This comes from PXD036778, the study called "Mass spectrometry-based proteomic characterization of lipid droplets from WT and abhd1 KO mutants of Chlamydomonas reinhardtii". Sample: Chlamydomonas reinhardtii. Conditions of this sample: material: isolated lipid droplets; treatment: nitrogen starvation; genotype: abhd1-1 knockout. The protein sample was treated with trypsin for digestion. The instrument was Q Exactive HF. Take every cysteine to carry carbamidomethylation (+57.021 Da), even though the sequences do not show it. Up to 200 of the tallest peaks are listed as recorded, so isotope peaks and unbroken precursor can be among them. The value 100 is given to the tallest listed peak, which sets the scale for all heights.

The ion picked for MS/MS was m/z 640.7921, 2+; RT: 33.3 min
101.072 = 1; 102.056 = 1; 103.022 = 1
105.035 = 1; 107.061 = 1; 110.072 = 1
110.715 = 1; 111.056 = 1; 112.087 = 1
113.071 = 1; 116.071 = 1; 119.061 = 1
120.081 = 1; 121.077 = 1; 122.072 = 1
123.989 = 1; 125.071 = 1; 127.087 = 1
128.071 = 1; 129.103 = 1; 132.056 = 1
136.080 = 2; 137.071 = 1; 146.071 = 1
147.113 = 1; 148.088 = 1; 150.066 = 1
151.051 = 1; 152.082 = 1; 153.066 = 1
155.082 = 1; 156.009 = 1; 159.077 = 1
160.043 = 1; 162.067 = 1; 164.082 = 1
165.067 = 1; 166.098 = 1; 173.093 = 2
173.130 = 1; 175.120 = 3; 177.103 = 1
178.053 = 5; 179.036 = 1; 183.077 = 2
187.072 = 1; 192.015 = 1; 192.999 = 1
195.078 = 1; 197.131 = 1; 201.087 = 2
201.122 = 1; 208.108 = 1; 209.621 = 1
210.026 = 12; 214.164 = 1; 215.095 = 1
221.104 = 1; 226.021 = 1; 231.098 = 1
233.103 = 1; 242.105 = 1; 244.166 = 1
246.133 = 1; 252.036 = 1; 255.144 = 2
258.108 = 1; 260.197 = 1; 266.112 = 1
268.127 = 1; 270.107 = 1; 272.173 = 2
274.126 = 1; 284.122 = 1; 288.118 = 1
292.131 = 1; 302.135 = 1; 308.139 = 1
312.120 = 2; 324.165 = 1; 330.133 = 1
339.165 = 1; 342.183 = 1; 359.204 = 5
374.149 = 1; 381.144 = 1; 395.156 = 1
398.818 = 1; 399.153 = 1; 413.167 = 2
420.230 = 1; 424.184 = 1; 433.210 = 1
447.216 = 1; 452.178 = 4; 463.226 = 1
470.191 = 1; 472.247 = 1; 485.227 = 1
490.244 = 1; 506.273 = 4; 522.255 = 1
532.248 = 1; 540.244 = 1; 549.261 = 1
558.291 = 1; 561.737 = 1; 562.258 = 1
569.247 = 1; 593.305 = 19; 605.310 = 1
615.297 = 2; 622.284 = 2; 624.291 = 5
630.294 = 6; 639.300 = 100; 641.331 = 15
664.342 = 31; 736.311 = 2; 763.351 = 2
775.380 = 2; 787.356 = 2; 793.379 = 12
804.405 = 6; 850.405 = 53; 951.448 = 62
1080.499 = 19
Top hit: EAETGEASFSPR (confidence 99%)
Share of listed intensity explained: 53% | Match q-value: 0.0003 | From protein: SPX domain-containing protein (CHLRE_09g402775v5, A0A2K3DF66) | Position in protein: 35-46 | Species: Chlamydomonas reinhardtii | Neutral mass: 1279.570 Da
Matched peaks: 175.120: y1, 272.173: y2, 359.204: y3, 506.273: y4, 593.305: y5, 664.342: y6, 793.379: y7, 850.405: y8, 951.448: y9, 1080.499: y10, 201.087: b2, 330.133: b3, 255.144: y2-17, 324.165: y6-17^2, 775.380: y7-18, 183.077: b2-18, 312.120: b3-18, 413.167: b4-18, 470.191: b5-18, 102.056: a1, 173.093: a2, 302.135: a3, 159.077: internal TG, 187.072: internal GE, 231.098: internal ET, 258.108: internal GEA, 270.107: internal ETG-18, 288.118: internal ETG, 112.087: Imm-R-17, 120.081: Imm-F